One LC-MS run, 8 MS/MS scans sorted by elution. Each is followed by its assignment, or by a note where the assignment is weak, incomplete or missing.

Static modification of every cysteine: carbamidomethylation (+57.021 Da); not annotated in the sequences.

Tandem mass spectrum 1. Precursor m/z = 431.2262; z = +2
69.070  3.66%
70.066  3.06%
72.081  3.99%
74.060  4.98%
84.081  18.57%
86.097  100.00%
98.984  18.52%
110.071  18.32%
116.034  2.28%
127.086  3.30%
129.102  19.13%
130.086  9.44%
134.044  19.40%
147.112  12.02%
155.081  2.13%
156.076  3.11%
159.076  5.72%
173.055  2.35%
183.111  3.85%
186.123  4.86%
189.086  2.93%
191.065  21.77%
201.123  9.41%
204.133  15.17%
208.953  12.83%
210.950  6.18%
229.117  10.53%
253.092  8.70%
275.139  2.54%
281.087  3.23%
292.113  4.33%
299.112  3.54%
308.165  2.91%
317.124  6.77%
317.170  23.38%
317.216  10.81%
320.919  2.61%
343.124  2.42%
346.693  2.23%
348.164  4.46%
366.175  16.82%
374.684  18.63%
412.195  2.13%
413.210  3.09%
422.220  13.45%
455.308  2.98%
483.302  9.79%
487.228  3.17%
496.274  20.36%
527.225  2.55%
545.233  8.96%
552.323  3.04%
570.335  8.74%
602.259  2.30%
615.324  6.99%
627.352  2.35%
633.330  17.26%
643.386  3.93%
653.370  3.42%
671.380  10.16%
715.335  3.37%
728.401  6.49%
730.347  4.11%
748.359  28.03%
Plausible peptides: not identified

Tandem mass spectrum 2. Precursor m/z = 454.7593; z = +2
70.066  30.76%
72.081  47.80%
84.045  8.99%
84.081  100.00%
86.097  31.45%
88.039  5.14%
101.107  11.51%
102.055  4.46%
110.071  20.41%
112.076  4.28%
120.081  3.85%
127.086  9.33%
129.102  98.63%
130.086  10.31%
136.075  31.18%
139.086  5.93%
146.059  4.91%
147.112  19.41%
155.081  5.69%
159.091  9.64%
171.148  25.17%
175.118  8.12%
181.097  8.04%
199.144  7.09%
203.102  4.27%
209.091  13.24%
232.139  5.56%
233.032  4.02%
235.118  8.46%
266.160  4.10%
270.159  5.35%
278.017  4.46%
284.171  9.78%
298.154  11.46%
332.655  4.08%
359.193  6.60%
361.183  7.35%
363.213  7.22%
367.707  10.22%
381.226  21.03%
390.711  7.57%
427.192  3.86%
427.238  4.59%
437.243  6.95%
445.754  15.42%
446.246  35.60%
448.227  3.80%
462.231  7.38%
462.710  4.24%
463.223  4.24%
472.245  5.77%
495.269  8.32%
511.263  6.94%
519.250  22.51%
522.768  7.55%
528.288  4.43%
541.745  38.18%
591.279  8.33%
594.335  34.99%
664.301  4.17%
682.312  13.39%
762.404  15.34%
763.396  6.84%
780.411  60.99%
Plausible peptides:
1. KWVNPHK 99%
What each peak is: 84.081 imm(K-NH3); 129.102 y1-H2O; 780.411 y6; 72.081 imm(V); 446.246 prec-NH3^2; 594.335 y5; 70.066 imm(P); 381.226 y3; 110.071 imm(H); 147.112 y1; 445.754 prec-H2O^2; 762.404 b6; 101.107 a1; 298.154 b2-NH3; 130.086 y1-NH3; 284.171 y2; 159.091 imm(W); 235.118 int(PH); 495.269 y4; 390.711 y6^2; 363.213 y3-H2O; 511.263 b4-NH3; 763.396 y6-NH3; 528.288 b4; 266.160 y2-H2O; 448.227 int(VNPH)

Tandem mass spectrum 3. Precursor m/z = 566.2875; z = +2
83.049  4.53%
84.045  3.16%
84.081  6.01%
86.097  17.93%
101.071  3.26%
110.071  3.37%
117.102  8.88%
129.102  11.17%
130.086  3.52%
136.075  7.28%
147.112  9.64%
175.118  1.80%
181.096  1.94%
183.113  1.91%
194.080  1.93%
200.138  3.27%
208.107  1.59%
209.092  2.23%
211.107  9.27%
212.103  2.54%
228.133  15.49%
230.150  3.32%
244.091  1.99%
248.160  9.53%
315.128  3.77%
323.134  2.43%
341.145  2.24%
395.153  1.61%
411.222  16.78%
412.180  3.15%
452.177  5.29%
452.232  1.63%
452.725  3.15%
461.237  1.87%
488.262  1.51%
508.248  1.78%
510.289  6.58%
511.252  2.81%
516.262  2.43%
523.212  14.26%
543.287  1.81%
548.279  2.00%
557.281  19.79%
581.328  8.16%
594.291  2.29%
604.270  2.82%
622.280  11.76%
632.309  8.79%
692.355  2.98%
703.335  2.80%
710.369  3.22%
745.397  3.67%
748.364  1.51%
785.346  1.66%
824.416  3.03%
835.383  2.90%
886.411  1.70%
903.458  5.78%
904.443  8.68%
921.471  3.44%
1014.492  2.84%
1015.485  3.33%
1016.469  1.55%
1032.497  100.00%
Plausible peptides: unassigned

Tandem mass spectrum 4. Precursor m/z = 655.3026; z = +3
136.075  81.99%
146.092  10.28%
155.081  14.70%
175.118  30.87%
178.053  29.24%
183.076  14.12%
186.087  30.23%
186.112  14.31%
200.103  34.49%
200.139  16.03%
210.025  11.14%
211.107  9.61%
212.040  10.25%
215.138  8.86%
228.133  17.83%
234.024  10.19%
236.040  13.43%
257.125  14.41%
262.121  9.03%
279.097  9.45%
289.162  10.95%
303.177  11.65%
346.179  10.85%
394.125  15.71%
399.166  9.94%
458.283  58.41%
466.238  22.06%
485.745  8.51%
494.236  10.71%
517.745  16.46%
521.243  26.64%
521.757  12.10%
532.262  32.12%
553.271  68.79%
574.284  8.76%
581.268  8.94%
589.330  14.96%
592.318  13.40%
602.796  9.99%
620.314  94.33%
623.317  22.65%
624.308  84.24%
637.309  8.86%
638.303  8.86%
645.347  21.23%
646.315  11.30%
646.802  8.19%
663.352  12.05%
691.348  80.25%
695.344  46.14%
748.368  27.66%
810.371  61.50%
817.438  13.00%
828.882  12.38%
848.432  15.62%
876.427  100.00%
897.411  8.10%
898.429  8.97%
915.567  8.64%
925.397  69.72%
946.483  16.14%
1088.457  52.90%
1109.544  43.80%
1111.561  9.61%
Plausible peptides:
1. RNSYVAGQYDDAASYQR 99%
What each peak is: 876.427 b8; 620.314 b5; 624.308 y5; 136.075 imm(Y); 691.348 b6; 925.397 y8; 553.271 y4; 810.371 y7; 1088.457 y9; 695.344 y6; 175.118 y1; 186.087 int(GQ); 748.368 b7; 521.243 b4; 466.238 y3; 228.133 int(VAG); 394.125 int(YDD); 848.432 a8; 257.125 int(AGQ); 592.318 a5; 663.352 a6; 303.177 y2; 346.179 b6^2; 279.097 int(YD)

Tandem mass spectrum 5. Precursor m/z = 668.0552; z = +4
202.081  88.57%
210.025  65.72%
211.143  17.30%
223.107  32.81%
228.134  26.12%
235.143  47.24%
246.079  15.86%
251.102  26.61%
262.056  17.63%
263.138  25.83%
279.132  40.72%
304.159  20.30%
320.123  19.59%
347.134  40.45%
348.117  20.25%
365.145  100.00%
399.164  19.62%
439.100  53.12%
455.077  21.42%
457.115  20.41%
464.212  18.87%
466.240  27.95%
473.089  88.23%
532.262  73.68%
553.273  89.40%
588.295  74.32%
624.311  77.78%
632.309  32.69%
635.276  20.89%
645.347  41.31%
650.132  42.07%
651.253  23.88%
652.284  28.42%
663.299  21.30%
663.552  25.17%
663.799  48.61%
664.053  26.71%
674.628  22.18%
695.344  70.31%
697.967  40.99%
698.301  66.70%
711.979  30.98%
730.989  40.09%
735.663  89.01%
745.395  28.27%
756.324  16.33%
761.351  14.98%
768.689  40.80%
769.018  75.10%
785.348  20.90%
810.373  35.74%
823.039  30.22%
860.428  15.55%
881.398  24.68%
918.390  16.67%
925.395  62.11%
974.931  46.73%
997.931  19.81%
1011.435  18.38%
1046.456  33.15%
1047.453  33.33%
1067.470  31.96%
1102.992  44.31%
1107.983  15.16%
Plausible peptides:
1. LEDFFARN[Ammonia-loss]SYVAGQYDDAASYQR 30%
What each peak is: 553.273 y4; 624.311 y5; 695.344 y6; 925.395 y8; 663.799 prec-NH3^4; 810.373 y7; 1047.453 b9-NH3 M+1; 1046.456 b9-NH3; 466.240 y3; 664.053 prec-NH3^4 M+1; 663.552 prec-H2O^4

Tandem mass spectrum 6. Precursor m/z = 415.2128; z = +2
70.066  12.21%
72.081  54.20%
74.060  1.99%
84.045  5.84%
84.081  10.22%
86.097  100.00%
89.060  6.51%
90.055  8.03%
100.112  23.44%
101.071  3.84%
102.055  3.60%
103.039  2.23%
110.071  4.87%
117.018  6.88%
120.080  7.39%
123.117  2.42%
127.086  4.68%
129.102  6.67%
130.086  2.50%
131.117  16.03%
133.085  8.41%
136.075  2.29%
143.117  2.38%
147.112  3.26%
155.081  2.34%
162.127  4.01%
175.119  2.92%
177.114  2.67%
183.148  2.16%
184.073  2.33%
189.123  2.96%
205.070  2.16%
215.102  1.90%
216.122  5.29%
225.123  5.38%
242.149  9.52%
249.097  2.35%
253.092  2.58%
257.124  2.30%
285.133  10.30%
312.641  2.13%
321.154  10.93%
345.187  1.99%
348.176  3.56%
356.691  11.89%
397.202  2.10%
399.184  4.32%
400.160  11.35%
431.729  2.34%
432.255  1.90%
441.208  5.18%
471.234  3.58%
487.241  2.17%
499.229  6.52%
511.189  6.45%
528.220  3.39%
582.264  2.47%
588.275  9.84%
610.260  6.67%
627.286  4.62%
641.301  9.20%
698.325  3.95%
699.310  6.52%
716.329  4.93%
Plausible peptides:
1. LQFHDVA 95%
What each peak is: 86.097 imm(L/I); 72.081 imm(V); 400.160 int(FHD); 321.154 b5^2; 285.133 int(FH); 588.275 y5; 242.149 b2; 641.301 b5; 90.055 y1; 120.080 imm(F); 499.229 int(FHDV); 699.310 y6-NH3; 84.045 imm(Q-NH3); 225.123 b2-NH3; 441.208 y4; 716.329 y6; 110.071 imm(H); 698.325 y6-H2O; 101.071 imm(Q); 528.220 int(QFHD); 189.123 y2; 253.092 int(HD); 312.641 b5-NH3^2; 215.102 int(DV)

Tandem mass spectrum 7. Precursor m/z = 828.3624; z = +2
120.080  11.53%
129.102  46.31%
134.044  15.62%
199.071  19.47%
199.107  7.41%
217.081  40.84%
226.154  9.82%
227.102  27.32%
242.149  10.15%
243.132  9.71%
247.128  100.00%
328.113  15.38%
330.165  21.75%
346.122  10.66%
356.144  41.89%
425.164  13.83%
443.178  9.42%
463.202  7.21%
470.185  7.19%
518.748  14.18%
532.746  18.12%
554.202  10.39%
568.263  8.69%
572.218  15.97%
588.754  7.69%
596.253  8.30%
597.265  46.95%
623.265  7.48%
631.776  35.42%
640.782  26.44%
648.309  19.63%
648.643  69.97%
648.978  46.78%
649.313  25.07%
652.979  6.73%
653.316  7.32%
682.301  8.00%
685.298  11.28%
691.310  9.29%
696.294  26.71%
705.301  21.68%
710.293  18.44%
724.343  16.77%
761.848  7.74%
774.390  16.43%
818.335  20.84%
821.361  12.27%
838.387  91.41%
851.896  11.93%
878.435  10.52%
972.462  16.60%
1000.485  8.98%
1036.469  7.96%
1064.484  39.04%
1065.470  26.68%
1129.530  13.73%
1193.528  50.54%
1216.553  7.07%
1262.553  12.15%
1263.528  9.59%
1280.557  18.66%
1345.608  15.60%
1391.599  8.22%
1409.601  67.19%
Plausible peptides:
1. KP[Oxidation]GMFFNPEESELD 70%
2. KPGM[Oxidation]FFNPEESELD 30%
These differ only in where the modification sits.
What each peak is, taking the likeliest candidate: 247.128 y2; 838.387 b7; 1409.601 b12; 1193.528 b10; 597.265 b10^2; 356.144 int(PEE); 217.081 int(ES); 1064.484 b9; 631.776 b11-H2O^2; 227.102 int(PE); 696.294 b12-H2O^2; 640.782 b11^2; 330.165 int(SEL); 705.301 b12^2; 818.335 y7; 199.071 int(ES-H2O); 1280.557 b11; 710.293 int(P[Oxidation]GMFFN); 532.746 b9^2; 724.343 b6; 572.218 int(PEESE); 134.044 y1; 328.113 int(EES-H2O); 821.361 b7-NH3; 1262.553 b11-H2O; 120.080 imm(F); 685.298 int(PEESEL); 346.122 int(EES); 242.149 b2; 243.132 int(EL); 1263.528 b11-NH3; 443.178 int(PEES); 596.253 int(P[Oxidation]GMFF); 1391.599 b12-H2O; 761.848 b13^2; 588.754 b10-NH3^2; 199.107 int(PE-CO); 463.202 y4; 470.185 int(NPEE)

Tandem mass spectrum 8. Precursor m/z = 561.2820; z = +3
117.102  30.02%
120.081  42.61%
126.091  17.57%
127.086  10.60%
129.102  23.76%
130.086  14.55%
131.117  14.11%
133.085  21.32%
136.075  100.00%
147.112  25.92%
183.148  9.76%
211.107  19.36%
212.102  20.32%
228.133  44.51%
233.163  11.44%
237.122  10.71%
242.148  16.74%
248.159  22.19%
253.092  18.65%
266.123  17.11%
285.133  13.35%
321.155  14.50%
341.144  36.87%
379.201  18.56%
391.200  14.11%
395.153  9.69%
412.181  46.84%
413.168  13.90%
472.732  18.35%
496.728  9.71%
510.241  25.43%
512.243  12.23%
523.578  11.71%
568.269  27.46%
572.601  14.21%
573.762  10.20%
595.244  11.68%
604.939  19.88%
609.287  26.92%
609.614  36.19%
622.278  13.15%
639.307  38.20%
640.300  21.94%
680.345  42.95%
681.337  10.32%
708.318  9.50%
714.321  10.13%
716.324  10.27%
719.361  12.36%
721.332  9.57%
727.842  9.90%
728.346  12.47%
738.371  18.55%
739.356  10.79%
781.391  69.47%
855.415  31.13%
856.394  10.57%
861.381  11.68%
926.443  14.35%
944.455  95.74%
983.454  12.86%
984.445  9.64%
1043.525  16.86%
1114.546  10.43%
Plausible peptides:
1. VQPNEAVYTK[Acetyl]MMTK 90%
What each peak is: 136.075 imm(Y); 944.455 y7; 781.391 y6; 412.181 int(PNEA); 228.133 b2; 680.345 y5; 639.307 b6; 341.144 int(PNE); 568.269 b5; 147.112 y1; 510.241 y4; 129.102 y1-H2O; 248.159 y2; 212.102 int(PN); 211.107 b2-NH3; 379.201 y3; 738.371 b7; 472.732 y7^2; 126.091 imm(K(ac)-NH3); 1043.525 y8; 130.086 y1-NH3; 926.443 y7-H2O; 391.200 y6^2; 622.278 b6-NH3

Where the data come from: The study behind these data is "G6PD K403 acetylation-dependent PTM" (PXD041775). Sample source (organism): Homo sapiens. The study asks which posttranslational modifications of G6PD depend on acetylation of lysine 403. Site-specifically acetylated, Flag-tagged G6PD (acetyl-K403, or a control variant) was expressed in HEK293T cells by genetic code expansion, co-expressed with active Fyn kinase or catalytically inactive Fyn. It was then immunoprecipitated and analysed by LC-MS/MS for modification sites. Experimental condition: strain: HEK293T; material: immunoprecipitated Flag-tagged G6PD (gel band); extract: anti-Flag immunoprecipitation, in-gel tryptic digest. Proteolysis was carried out with trypsin. Acquisition details: instrument Q Exactive, fragmentation HCD.